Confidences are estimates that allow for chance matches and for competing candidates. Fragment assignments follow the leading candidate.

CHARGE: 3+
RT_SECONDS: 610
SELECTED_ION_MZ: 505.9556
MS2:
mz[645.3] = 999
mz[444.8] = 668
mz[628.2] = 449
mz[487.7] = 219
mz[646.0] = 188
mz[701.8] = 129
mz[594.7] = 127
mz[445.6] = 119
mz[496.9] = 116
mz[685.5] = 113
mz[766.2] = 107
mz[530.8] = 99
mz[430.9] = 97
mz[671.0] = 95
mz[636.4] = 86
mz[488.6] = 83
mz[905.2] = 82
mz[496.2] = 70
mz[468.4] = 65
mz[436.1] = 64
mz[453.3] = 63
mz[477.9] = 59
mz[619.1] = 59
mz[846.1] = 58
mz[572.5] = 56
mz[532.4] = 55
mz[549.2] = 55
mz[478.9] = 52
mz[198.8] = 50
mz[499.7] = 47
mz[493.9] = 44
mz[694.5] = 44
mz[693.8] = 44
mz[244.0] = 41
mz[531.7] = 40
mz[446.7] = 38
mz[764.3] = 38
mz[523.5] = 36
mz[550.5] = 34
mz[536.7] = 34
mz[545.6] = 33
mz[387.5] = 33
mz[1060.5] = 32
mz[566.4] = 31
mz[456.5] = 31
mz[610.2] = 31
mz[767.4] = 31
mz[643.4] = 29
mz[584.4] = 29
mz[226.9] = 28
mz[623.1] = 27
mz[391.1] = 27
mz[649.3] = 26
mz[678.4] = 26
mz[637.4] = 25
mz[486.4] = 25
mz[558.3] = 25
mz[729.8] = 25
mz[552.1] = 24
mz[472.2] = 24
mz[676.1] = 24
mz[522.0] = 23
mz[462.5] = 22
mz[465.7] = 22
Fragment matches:
ion	m/z
y12+++	430.9
y8++	444.8
b4	456.5
y10++	530.8
y11++	594.7
b6	628.2
y12-H2O++	636.4
y12++	645.3
b13++	685.5
y13++	701.8
y10	1060.5
Top candidate: IITKGDNRSEAIAK
Conf.: 99%
Modified residues: none
Theoretical neutral mass: 1514.8417 Da
Precursor mass error: +2.2 ppm
Intensity explained: 51%
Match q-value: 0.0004
From protein: Biotin carboxylase (C8U37_10971, A0A2T5IKF4)
Residues: 390-403
Order not fixed by the main ion series: G5-D6, N7-A13

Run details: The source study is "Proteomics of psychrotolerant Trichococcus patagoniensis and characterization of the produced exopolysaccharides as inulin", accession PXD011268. Species sampled: Trichococcus patagoniensis. The sample: strain: DSM 18806T; material: cells; treatment: growth at 30 °C; extract: French press lysate, in-gel tryptic digest; fraction: gel slice b. The proteins underwent trypsin digestion. These are CID spectra acquired on LTQ Orbitrap. The fragment scans are low resolution (about ±0.5 m/z).